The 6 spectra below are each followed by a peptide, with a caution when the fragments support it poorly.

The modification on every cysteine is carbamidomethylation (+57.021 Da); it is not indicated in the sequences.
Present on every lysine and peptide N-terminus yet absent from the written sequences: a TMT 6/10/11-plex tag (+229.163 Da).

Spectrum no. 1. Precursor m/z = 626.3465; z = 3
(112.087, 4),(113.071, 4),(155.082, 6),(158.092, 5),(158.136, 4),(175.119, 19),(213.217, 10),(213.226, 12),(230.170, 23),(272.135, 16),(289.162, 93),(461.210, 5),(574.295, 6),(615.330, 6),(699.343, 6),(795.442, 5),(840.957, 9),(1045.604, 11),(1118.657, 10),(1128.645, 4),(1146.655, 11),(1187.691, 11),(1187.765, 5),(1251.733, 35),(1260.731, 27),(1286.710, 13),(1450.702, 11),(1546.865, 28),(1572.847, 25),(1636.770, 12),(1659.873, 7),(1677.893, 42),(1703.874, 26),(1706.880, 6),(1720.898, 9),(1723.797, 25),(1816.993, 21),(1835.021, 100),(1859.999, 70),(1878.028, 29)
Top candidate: N[Deamidated]KTENTRLGDNR (tentative); NKTENTRLGDNR via the M+1 peak (doubtful); NKTEN[Deamidated]TRLGDNR (doubtful)
The 1 Da shift has two readings: isotope or deamidation.
Taxon: Homo sapiens
Assignments, assuming the first:
(112.087, 4) <imm R-NH3>,(113.071, 4) <n/a>,(155.082, 6) <n/a>,(158.092, 5) <y1-NH3>,(158.136, 4) <n/a>,(175.119, 19) <y1>,(213.217, 10) <n/a>,(213.226, 12) <n/a>,(230.170, 23) <whole tag>,(272.135, 16) <y2-NH3>,(289.162, 93) <y2>,(461.210, 5) <y4>,(574.295, 6) <y5>,(615.330, 6) <n/a>,(699.343, 6) <n/a>,(795.442, 5) <n/a>,(840.957, 9) <n/a>,(1045.604, 11) <n/a>,(1118.657, 10) <n/a>,(1128.645, 4) <n/a>,(1146.655, 11) <n/a>,(1187.691, 11) <n/a>,(1187.765, 5) <n/a>,(1251.733, 35) <n/a>,(1260.731, 27) <n/a>,(1286.710, 13) <b7-NH3>,(1450.702, 11) <n/a>,(1546.865, 28) <n/a>,(1572.847, 25) <n/a>,(1636.770, 12) <n/a>,(1659.873, 7) <n/a>,(1677.893, 42) <n/a>,(1703.874, 26) <n/a>,(1706.880, 6) <n/a>,(1720.898, 9) <n/a>,(1723.797, 25) <n/a>,(1816.993, 21) <n/a>,(1835.021, 100) <n/a>,(1859.999, 70) <n/a>,(1878.028, 29) <n/a>

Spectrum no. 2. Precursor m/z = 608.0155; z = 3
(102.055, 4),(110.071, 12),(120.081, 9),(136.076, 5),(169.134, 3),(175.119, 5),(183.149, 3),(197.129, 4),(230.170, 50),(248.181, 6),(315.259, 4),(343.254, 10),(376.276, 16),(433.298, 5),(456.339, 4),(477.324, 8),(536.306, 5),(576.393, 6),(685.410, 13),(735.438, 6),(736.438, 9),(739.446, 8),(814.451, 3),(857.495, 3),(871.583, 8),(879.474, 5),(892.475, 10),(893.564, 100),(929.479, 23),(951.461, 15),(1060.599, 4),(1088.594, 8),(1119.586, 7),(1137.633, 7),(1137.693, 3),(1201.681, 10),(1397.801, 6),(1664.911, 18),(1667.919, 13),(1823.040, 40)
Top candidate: LLNDEDPVVVTK and a sodium ion in place of a proton (+21.982 Da), position not fixed by the fragments (fairly confident)
Taxon: Homo sapiens
Assignments:
(102.055, 4) <imm E>,(110.071, 12) <n/a>,(120.081, 9) <n/a>,(136.076, 5) <n/a>,(169.134, 3) <n/a>,(175.119, 5) <n/a>,(183.149, 3) <n/a>,(197.129, 4) <n/a>,(230.170, 50) <whole tag>,(248.181, 6) <n/a>,(315.259, 4) <a1>,(343.254, 10) <b1>,(376.276, 16) <y1>,(433.298, 5) <n/a>,(456.339, 4) <b2>,(477.324, 8) <y2>,(536.306, 5) <n/a>,(576.393, 6) <y3>,(685.410, 13) <b4>,(735.438, 6) <n/a>,(736.438, 9) <n/a>,(739.446, 8) <n/a>,(814.451, 3) <b5>,(857.495, 3) <n/a>,(871.583, 8) <y6>,(879.474, 5) <n/a>,(892.475, 10) <n/a>,(893.564, 100) <n/a>,(929.479, 23) <n/a>,(951.461, 15) <b6>,(1060.599, 4) <n/a>,(1088.594, 8) <n/a>,(1119.586, 7) <n/a>,(1137.633, 7) <y8>,(1137.693, 3) <n/a>,(1201.681, 10) <n/a>,(1397.801, 6) <n/a>,(1664.911, 18) <n/a>,(1667.919, 13) <n/a>,(1823.040, 40) <n/a>

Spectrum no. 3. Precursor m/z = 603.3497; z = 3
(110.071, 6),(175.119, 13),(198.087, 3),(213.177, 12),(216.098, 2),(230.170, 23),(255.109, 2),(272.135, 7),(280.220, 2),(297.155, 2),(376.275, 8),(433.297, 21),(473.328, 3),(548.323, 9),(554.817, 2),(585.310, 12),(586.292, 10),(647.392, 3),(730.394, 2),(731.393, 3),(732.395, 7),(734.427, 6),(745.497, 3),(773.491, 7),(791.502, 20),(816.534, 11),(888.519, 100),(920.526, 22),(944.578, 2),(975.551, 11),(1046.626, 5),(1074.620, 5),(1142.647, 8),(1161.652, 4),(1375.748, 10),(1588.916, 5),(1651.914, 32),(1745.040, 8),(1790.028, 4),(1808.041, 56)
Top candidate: KGEN[Deamidated]SVSVDGK (confident)
Formula: C69[13C]12H137N16[15N]3O26
Calculated monoisotopic mass: 1807.0296 Da
Precursor error: -1.3 ppm
Intensity explained: 62%
Taxon: Homo sapiens
Assignments:
(110.071, 6) <n/a>,(175.119, 13) <n/a>,(198.087, 3) <n/a>,(213.177, 12) <n/a>,(216.098, 2) <n/a>,(230.170, 23) <whole tag>,(255.109, 2) <n/a>,(272.135, 7) <n/a>,(280.220, 2) <n/a>,(297.155, 2) <n/a>,(376.275, 8) <y1>,(433.297, 21) <y2>,(473.328, 3) <n/a>,(548.323, 9) <y3>,(554.817, 2) <n/a>,(585.310, 12) <n/a>,(586.292, 10) <n/a>,(647.392, 3) <y4>,(730.394, 2) <n/a>,(731.393, 3) <n/a>,(732.395, 7) <n/a>,(734.427, 6) <y5>,(745.497, 3) <a3>,(773.491, 7) <b3>,(791.502, 20) <n/a>,(816.534, 11) <n/a>,(888.519, 100) <b4>,(920.526, 22) <y7>,(944.578, 2) <n/a>,(975.551, 11) <b5>,(1046.626, 5) <a6>,(1074.620, 5) <b6>,(1142.647, 8) <n/a>,(1161.652, 4) <b7>,(1375.748, 10) <b9>,(1588.916, 5) <n/a>,(1651.914, 32) <n/a>,(1745.040, 8) <n/a>,(1790.028, 4) <n/a>,(1808.041, 56) <parent>

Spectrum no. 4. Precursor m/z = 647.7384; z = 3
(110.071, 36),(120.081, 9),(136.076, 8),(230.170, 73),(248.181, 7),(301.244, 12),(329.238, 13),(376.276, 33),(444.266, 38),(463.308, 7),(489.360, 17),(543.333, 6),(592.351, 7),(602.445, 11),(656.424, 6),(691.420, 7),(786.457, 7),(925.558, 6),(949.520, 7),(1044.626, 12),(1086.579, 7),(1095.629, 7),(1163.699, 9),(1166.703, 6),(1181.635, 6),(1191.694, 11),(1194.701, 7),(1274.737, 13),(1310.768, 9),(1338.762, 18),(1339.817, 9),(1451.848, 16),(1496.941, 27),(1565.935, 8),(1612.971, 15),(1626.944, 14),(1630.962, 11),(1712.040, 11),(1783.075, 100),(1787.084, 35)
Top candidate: VDWGKFFLLK via the M+1 peak (confident)
Formula: C88[13C]12H153N16[15N]3O19
Calculated monoisotopic mass: 1939.1904 Da
Intensity explained: 47%
Taxon: Homo sapiens
Assignments:
(110.071, 36) <n/a>,(120.081, 9) <imm F>,(136.076, 8) <n/a>,(230.170, 73) <whole tag>,(248.181, 7) <n/a>,(301.244, 12) <a1>,(329.238, 13) <b1>,(376.276, 33) <y1>,(444.266, 38) <b2>,(463.308, 7) <n/a>,(489.360, 17) <y2>,(543.333, 6) <n/a>,(592.351, 7) <n/a>,(602.445, 11) <y3>,(656.424, 6) <n/a>,(691.420, 7) <n/a>,(786.457, 7) <n/a>,(925.558, 6) <n/a>,(949.520, 7) <n/a>,(1044.626, 12) <b5>,(1086.579, 7) <n/a>,(1095.629, 7) <n/a>,(1163.699, 9) <a6>,(1166.703, 6) <n/a>,(1181.635, 6) <n/a>,(1191.694, 11) <b6>,(1194.701, 7) <n/a>,(1274.737, 13) <n/a>,(1310.768, 9) <a7>,(1338.762, 18) <b7>,(1339.817, 9) <n/a>,(1451.848, 16) <b8>,(1496.941, 27) <y8>,(1565.935, 8) <n/a>,(1612.971, 15) <n/a>,(1626.944, 14) <n/a>,(1630.962, 11) <n/a>,(1712.040, 11) <n/a>,(1783.075, 100) <n/a>,(1787.084, 35) <n/a>

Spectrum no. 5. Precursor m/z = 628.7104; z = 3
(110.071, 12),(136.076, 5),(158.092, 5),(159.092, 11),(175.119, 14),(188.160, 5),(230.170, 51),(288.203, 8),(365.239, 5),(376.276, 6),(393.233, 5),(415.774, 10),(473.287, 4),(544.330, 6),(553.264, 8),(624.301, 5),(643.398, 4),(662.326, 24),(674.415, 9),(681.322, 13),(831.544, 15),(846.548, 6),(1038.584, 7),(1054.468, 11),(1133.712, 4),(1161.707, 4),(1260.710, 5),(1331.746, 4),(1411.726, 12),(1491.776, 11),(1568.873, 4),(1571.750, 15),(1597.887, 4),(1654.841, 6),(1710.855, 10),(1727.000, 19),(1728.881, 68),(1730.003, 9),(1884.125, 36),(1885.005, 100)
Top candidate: ATSKPAFFAEK (doubtful)
Assignments:
(110.071, 12) <n/a>,(136.076, 5) <n/a>,(158.092, 5) <n/a>,(159.092, 11) <n/a>,(175.119, 14) <n/a>,(188.160, 5) <n/a>,(230.170, 51) <whole tag>,(288.203, 8) <n/a>,(365.239, 5) <n/a>,(376.276, 6) <y1>,(393.233, 5) <n/a>,(415.774, 10) <n/a>,(473.287, 4) <n/a>,(544.330, 6) <n/a>,(553.264, 8) <n/a>,(624.301, 5) <n/a>,(643.398, 4) <n/a>,(662.326, 24) <n/a>,(674.415, 9) <n/a>,(681.322, 13) <n/a>,(831.544, 15) <n/a>,(846.548, 6) <b4>,(1038.584, 7) <y7>,(1054.468, 11) <n/a>,(1133.712, 4) <a7>,(1161.707, 4) <b7>,(1260.710, 5) <n/a>,(1331.746, 4) <n/a>,(1411.726, 12) <n/a>,(1491.776, 11) <n/a>,(1568.873, 4) <n/a>,(1571.750, 15) <n/a>,(1597.887, 4) <n/a>,(1654.841, 6) <n/a>,(1710.855, 10) <n/a>,(1727.000, 19) <n/a>,(1728.881, 68) <n/a>,(1730.003, 9) <n/a>,(1884.125, 36) <parent>,(1885.005, 100) <n/a>

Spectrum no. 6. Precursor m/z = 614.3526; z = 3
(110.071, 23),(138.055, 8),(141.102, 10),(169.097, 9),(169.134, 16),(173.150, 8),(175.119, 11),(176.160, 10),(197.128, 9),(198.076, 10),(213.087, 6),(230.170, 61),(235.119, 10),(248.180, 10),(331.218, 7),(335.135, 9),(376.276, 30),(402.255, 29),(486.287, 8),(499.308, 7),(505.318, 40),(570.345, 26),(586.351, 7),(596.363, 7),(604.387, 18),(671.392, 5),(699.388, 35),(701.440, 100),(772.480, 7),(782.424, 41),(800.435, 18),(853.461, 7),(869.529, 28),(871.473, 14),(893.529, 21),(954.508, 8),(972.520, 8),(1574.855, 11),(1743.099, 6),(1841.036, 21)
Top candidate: TAPAETATPAPVEK (confident)
Formula: C76[13C]8H139N17[15N]2O26
Calculated monoisotopic mass: 1840.0348 Da
Precursor error: +0.6 ppm
Intensity explained: 77%
Taxon: Homo sapiens
Assignments:
(110.071, 23) <n/a>,(138.055, 8) <n/a>,(141.102, 10) <internal AP-CO>,(169.097, 9) <internal AP>,(169.134, 16) <internal PV-CO>,(173.150, 8) <n/a>,(175.119, 11) <n/a>,(176.160, 10) <n/a>,(197.128, 9) <internal PV>,(198.076, 10) <n/a>,(213.087, 6) <n/a>,(230.170, 61) <whole tag>,(235.119, 10) <n/a>,(248.180, 10) <n/a>,(331.218, 7) <b1>,(335.135, 9) <n/a>,(376.276, 30) <y1>,(402.255, 29) <b2>,(486.287, 8) <n/a>,(499.308, 7) <b3>,(505.318, 40) <y2>,(570.345, 26) <b4>,(586.351, 7) <n/a>,(596.363, 7) <n/a>,(604.387, 18) <y3>,(671.392, 5) <a5>,(699.388, 35) <b5>,(701.440, 100) <y4>,(772.480, 7) <y5>,(782.424, 41) <b6-H2O>,(800.435, 18) <b6>,(853.461, 7) <b7-H2O>,(869.529, 28) <y6>,(871.473, 14) <b7>,(893.529, 21) <n/a>,(954.508, 8) <b8-H2O>,(972.520, 8) <b8>,(1574.855, 11) <n/a>,(1743.099, 6) <n/a>,(1841.036, 21) <parent>

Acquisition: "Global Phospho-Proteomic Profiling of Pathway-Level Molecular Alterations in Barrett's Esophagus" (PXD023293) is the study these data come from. In terms of species, the sample is from Homo sapiens. Digest: trypsin. Instrument for these spectra: Q Exactive HF-X. Fragment peaks have been charge-reduced to 1+ wherever their charge could be determined.